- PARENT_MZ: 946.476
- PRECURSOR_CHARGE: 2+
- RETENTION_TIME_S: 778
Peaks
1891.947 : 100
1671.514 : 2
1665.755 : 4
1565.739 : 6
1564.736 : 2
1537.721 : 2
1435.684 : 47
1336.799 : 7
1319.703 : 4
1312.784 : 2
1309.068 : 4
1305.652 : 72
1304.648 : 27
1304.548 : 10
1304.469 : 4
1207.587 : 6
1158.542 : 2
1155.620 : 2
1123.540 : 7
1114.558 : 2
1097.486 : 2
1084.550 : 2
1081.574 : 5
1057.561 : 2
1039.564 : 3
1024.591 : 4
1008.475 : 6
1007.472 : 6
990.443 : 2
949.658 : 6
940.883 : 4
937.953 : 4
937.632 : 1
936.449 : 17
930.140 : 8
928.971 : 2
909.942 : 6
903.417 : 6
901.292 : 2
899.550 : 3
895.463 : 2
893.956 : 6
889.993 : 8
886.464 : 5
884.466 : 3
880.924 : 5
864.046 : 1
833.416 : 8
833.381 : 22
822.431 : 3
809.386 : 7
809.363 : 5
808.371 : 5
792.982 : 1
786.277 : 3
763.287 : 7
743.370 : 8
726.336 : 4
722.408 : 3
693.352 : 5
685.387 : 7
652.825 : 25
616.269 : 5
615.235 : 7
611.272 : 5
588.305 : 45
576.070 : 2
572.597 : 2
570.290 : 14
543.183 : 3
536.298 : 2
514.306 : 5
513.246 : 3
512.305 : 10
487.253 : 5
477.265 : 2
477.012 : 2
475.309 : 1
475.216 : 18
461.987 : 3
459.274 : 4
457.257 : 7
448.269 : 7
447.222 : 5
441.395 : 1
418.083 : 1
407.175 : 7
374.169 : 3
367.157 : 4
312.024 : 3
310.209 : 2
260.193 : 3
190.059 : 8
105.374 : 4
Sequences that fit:
1. ILTEMPSLAQDNMTSLK - 99%
PTMs: none
Calculated mass: 1890.9431 Da
Backbone bonds with an ion: 11 of 16
Species: Mus musculus
Peptide ends: one end was not made by the enzyme
Stretches of unproven order: S7-L8, N12-M13, T14-S15, L16-K17
Assigned peaks: y2 +LK 260.193 | y4 +TS 448.269 | y6 +NM 693.352 | y7 +D 808.371 | y8 +Q 936.449 | y9 +A 1007.472 | y11 +SL 1207.587 | y12 +P 1304.648 | y12(2+) 652.825 | y13 +M 1435.684 | y14 +E 1564.736 | y15 +T 1665.755 | y15(2+) 833.381 | b4 457.257 | b5 +M 588.305 | b10 1084.550 | y9-NH3 990.443 | y16-H2O(2+) 880.924 | b3-H2O 310.209 | b5-H2O 570.290 | p-NH3(2+) 937.953 | int(LTEM) 475.216 | y9 iso1 1008.475

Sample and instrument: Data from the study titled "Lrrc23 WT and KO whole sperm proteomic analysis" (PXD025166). Origin (species): Mus musculus. Sample details: material: sperm; genotype: wild type; extract: urea lysate, trypsin digest. The proteins underwent trypsin digestion. Run on timsTOF Pro.